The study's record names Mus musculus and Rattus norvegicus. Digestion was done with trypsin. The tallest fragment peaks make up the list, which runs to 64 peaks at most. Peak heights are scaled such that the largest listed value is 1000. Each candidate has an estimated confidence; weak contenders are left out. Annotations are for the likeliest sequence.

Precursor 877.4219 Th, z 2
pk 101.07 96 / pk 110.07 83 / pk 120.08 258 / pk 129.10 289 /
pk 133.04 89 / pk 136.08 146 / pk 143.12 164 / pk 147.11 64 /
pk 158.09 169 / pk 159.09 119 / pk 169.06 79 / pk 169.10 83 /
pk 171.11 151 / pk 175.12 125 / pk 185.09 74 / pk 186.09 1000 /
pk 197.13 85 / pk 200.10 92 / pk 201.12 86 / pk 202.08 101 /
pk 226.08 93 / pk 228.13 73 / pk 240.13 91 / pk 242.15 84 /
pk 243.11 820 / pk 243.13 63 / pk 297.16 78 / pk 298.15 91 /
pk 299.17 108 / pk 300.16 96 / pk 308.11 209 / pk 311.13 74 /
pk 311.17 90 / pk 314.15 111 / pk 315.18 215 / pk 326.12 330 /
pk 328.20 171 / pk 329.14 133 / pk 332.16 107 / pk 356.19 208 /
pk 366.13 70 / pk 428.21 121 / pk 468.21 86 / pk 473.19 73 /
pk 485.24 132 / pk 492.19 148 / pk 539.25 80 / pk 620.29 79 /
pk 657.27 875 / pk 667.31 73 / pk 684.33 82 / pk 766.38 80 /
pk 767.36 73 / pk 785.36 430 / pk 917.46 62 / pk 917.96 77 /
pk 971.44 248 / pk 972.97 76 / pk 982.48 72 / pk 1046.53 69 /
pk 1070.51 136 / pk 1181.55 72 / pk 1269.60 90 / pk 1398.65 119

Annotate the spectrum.
101.07  Q immonium
120.08  F immonium
133.04  C(cam) immonium
143.12  GI-CO internal
158.09  a2
159.09  W immonium
169.06  b2-NH3
171.11  GI internal
185.09  PS internal
186.09  b2
200.10  AQ internal
226.08  b3-NH3
228.13  QV internal
242.15  AGI internal
243.11  b3
243.13  IE internal
299.17  AQV internal
300.16  GIE internal
308.11  y2-H2O
311.13  EAQ-H2O internal
314.15  PSF-H2O internal
315.18  WK internal
326.12  y2
328.20  a4
329.14  EAQ internal
332.16  PSF internal
356.19  b4
428.21  EAQV internal
468.21  b5-NH3
473.19  y3
485.24  b5
492.19  PSFC(+57.02) internal
539.25  b6-NH3
657.27  y5
667.31  b7-NH3
684.33  b7
766.38  b8-NH3
767.36  y6-H2O
785.36  y6
971.44  y7
1070.51  y8
1181.55  y9-NH3
1269.60  y10
1398.65  y11

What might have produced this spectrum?
NAGIEAQVWKPSFC(+57.02)F
Match confidence: secure

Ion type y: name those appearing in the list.
y2, y3, y5, y6, y7, y8, y10 and y11.

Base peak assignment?
The identity of the m/z 186.09 peak is b2: the first 2 residues (NA), charge 1+.

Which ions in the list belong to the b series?
b2, b3, b4, b5 and b7.